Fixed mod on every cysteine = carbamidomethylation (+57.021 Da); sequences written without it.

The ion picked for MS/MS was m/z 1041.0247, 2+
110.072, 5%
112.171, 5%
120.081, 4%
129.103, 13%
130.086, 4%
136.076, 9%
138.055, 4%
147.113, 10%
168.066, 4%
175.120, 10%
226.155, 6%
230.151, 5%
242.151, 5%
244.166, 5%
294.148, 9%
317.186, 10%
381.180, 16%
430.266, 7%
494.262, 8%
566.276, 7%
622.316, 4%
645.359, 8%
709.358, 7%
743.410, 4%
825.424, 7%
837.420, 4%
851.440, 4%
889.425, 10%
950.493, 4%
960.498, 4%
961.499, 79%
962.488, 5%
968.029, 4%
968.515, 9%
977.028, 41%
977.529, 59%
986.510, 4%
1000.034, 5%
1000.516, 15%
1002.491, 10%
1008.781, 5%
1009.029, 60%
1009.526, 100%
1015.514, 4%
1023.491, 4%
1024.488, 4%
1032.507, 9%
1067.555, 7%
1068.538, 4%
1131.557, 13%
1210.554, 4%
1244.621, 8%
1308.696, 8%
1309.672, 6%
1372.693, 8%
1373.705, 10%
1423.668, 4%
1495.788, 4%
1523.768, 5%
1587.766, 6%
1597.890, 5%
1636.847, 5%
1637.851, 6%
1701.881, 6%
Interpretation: RTM[Oxidation]QNLEIELQSQLSM[Oxidation]K 99%
Theoretical neutral mass: 2080.0293 Da
Precursor mass error: +2.7 ppm
Explained intensity: 50%
Organism: Homo sapiens
Order not shown by the fragments: R1-E7
Peak assignments:
110.072, 5% (unknown)
112.171, 5% (unknown)
120.081, 4% (unknown)
129.103, 13% (y1-H2O)
130.086, 4% (y1-NH3)
136.076, 9% (unknown)
138.055, 4% (unknown)
147.113, 10% (y1)
168.066, 4% (unknown)
175.120, 10% (unknown)
226.155, 6% (unknown)
230.151, 5% (y2-CH4SO)
242.151, 5% (unknown)
244.166, 5% (unknown)
294.148, 9% (y2)
317.186, 10% (unknown)
381.180, 16% (y3)
430.266, 7% (y4-CH4SO)
494.262, 8% (y4)
566.276, 7% (b9^2)
622.316, 4% (y5)
645.359, 8% (y6-CH4SO)
709.358, 7% (y6)
743.410, 4% (unknown)
825.424, 7% (b7-CH4SO)
837.420, 4% (y7)
851.440, 4% (unknown)
889.425, 10% (b7)
950.493, 4% (y8)
960.498, 4% (unknown)
961.499, 79% (unknown)
962.488, 5% (unknown)
968.029, 4% (unknown)
968.515, 9% (unknown)
977.028, 41% (unknown)
977.529, 59% (unknown)
986.510, 4% (unknown)
1000.034, 5% (unknown)
1000.516, 15% (unknown)
1002.491, 10% (b8)
1008.781, 5% (unknown)
1009.029, 60% (precursor-CH4SO^2)
1009.526, 100% (precursor-CH4SO^2 M+1)
1015.514, 4% (unknown)
1023.491, 4% (unknown)
1024.488, 4% (unknown)
1032.507, 9% (precursor-NH3^2)
1067.555, 7% (b9-CH4SO)
1068.538, 4% (unknown)
1131.557, 13% (b9)
1210.554, 4% (unknown)
1244.621, 8% (b10)
1308.696, 8% (b11-CH4SO)
1309.672, 6% (unknown)
1372.693, 8% (b11)
1373.705, 10% (b11 M+1)
1423.668, 4% (unknown)
1495.788, 4% (unknown)
1523.768, 5% (unknown)
1587.766, 6% (b13)
1597.890, 5% (unknown)
1636.847, 5% (unknown)
1637.851, 6% (unknown)
1701.881, 6% (unknown)

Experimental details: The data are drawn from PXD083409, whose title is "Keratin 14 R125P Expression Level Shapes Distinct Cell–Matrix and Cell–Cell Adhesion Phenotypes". The material is from Homo sapiens. Conditions of this sample: material: integrin adhesion complexes from keratinocytes; time: 72 h culture; extract: DTBP-crosslinked integrin adhesion complex isolation, in-gel trypsin digestion. The digesting enzyme was trypsin. Mass spectrometer used: Q Exactive HF.